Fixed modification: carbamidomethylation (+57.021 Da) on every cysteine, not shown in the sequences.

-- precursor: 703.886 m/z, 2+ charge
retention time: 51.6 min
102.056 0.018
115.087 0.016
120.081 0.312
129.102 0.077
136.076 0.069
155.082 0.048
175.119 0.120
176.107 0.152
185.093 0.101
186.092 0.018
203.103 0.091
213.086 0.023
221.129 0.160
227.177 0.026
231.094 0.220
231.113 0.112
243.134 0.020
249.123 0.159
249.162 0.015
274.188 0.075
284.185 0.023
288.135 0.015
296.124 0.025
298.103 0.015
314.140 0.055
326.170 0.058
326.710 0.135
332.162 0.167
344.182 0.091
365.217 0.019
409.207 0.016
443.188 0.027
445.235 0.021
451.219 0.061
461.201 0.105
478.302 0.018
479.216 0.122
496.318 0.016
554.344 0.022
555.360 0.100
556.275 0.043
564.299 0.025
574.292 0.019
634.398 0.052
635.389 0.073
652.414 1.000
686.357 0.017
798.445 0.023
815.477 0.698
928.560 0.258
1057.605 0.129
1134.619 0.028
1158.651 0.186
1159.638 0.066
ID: FTTEIYPPGLLR
ID confidence: secure
Mods: none; Calculated mass: 1405.7606 Da; Intensity explained: 81%; Bonds covered: 7 of 11; Species: Myxococcus xanthus; Observed mass: 1405.757 Da
Peaks accounted for: y6 = 652.414 | y7 = 815.477 | imm(F) = 120.081 | y8 = 928.560 | y10 = 1158.651 | b3-H2O = 332.162 | a2 = 221.129 | b2 = 249.123 | y6²⁺ = 326.710 | y9 = 1057.605 | b4 = 479.216 | y1 = 175.119 | b2-H2O = 231.113 | b4-H2O = 461.201 | TT-H2O internal = 185.093 | y5 = 555.360 | TEI internal = 344.182 | TT internal = 203.103 | y6-NH3 = 635.389 | imm(Y) = 136.076 | a4 = 451.219 | TEI-H2O internal = 326.170 | PG internal = 155.082 | LL internal = 227.177 | y7-NH3 = 798.445 | EI internal = 243.134 | b5-H2O = 574.292 | PPGL internal = 365.217 | PPGLL internal = 478.302 | imm(E) = 102.056

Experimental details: Sample: Myxococcus xanthus DK 1622. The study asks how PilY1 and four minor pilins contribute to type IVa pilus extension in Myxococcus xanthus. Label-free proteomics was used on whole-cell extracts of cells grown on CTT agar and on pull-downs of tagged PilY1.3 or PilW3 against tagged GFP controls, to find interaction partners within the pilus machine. Conditions of this sample: strain: DK1622 derivative. Enzyme used for proteolysis: trypsin. Instrument | Q Exactive.